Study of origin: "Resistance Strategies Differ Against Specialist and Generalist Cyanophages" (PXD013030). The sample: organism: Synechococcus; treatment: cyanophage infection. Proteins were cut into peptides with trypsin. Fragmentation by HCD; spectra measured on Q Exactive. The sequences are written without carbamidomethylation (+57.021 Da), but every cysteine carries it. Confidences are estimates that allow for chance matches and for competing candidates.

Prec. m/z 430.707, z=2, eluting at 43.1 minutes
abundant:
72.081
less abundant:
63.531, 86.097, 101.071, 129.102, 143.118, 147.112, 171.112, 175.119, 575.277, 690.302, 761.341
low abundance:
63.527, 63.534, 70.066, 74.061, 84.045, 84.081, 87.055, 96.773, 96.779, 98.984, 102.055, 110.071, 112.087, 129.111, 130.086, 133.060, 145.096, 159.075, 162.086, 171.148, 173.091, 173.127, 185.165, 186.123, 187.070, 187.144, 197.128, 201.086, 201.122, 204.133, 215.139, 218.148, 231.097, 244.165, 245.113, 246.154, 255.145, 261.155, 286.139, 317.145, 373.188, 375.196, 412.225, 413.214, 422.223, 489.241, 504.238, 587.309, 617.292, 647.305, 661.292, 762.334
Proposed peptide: VADAEEAR - confident
Chemical formula: C34H57N11O15; Calculated monoisotopic mass: 859.4036 Da; Matched intensity: 47%; Cleavages seen: 7 of 7; Neutral mass: 859.399 Da
Labelled peaks:
- immonium V, 72.081
- a2, 143.118
- y6, 690.302
- y1, 175.119
- b2, 171.112
- y7, 761.341
- y5, 575.277
- internal AE-CO, 173.091
- b3, 286.139
- immonium E-H2O, 84.045
- y4, 504.238
- immonium E, 102.055
- internal AD-CO, 159.075
- internal AD, 187.070
- y2, 246.154
- y3, 375.196
- immonium R-NH3, 112.087
- internal AE, 201.086
- immonium R, 129.111